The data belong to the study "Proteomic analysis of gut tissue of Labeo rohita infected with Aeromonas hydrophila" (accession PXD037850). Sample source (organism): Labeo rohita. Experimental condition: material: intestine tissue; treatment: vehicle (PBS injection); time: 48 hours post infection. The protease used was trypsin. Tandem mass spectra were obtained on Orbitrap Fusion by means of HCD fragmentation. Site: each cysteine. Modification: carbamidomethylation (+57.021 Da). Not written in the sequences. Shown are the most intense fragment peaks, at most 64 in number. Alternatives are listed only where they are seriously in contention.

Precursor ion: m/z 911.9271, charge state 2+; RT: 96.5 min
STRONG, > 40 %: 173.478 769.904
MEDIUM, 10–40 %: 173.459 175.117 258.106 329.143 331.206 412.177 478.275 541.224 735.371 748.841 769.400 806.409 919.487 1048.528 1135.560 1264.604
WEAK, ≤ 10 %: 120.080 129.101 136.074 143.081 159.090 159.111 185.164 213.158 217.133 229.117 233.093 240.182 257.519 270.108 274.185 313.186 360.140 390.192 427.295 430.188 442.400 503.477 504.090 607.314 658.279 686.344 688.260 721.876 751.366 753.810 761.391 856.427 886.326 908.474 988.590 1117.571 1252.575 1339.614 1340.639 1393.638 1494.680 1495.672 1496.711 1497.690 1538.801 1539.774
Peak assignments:
175.117  y1
274.185  y2
331.206  y3
478.275  y4
607.314  y5
735.371  y6
806.409  y7
919.487  y8
1048.528  y9
1135.560  y10
1264.604  y11
1393.638  y12
1494.680  y13
143.081  b1
258.106  b2
329.143  b3
430.188  b4
412.177  b4-H2O
541.224  b5-H2O
886.326  b8-H2O
313.186  internal-LAQ
120.080  imm(F)
1495.672  y13 13C
Best match: (+43.01)-VDATEESELAQEFGVR (confidence 0.85)
Modified residues: carbamylation on the N-terminus
Elemental formula: C76H119N21O31
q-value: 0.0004
Neutral mass: 1821.840 Da